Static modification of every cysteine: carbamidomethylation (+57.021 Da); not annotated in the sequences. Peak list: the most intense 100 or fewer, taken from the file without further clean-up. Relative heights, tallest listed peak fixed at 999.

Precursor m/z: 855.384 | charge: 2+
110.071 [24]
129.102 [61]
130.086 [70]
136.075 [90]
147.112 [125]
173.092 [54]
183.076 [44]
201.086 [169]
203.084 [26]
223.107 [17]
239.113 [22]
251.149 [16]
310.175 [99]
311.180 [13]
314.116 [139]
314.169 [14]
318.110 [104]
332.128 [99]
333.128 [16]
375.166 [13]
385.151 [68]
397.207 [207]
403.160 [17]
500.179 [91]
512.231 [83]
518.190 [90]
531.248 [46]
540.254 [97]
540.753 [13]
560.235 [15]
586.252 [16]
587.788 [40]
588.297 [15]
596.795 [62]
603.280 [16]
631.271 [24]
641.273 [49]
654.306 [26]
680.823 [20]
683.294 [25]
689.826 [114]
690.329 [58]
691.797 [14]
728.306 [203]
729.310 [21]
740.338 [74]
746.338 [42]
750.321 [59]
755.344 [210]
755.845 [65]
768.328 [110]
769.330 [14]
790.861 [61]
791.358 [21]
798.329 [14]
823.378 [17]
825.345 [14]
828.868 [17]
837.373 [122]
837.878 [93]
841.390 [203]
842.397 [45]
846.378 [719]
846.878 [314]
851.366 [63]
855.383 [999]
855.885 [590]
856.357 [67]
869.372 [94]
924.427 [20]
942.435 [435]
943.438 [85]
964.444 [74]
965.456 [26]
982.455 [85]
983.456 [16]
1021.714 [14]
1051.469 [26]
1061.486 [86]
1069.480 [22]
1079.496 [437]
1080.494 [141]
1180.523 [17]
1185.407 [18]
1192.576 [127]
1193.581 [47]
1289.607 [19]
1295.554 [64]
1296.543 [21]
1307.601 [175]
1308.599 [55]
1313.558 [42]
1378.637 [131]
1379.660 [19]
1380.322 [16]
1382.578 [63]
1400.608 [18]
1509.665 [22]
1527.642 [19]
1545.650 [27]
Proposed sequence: EAMADLHTLSEDSYK [firm, 99%]
Elemental formula: C72H112N18O28S; Calculated mass: 1708.7614 Da; Intensity explained: 94%; Bond coverage: 14 of 14; Order not fixed by the main ion series: none
Ions assigned:
147.112	y1
310.175	y2
397.207	y3
512.231	y4
641.273	y5
728.306	y6
841.390	y7
942.435	y8
1079.496	y9
540.254	y9++
1192.576	y10
596.795	y10++
1307.601	y11
654.306	y11++
1378.637	y12
689.826	y12++
1509.665	y13
755.344	y13++
790.861	y14++
201.086	b2
332.128	b3
403.160	b4
518.190	b5
631.271	b6
768.328	b7
869.372	b8
982.455	b9
1069.480	b10
1313.558	b12
1400.608	b13
129.102	y1-H2O
130.086	y1-NH3
823.378	y7-H2O
924.427	y8-H2O
1061.486	y9-H2O
531.248	y9-H2O++
587.788	y10-H2O++
1289.607	y11-H2O
680.823	y12-H2O++
746.338	y13-H2O++
183.076	b2-H2O
314.116	b3-H2O
385.151	b4-H2O
500.179	b5-H2O
750.321	b7-H2O
851.366	b8-H2O
964.444	b9-H2O
1051.469	b10-H2O
1180.523	b11-H2O
1295.554	b12-H2O
1382.578	b13-H2O
691.797	b13-H2O++
1545.650	b14-H2O
173.092	a2
375.166	a4
603.280	a6
740.338	a7
846.378	parent-H2O++
855.383	parent++
203.084	int. AM
239.113	int. HT
251.149	int. LH
318.110	int. MAD
110.071	imm H
136.075	imm Y
311.180	y2 isotope
333.128	b3 isotope
540.753	y9++ isotope
690.329	y12++ isotope
729.310	y6 isotope
755.845	y13++ isotope
769.330	b7 isotope
791.358	y14++ isotope
842.397	y7 isotope
846.878	parent-H2O++ isotope
855.885	parent++ isotope
943.438	y8 isotope
965.456	b9-H2O isotope
983.456	b9 isotope
1080.494	y9 isotope
1193.581	y10 isotope
1308.599	y11 isotope

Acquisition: Taxonomy: Homo sapiens. Peptide fragmentation: HCD.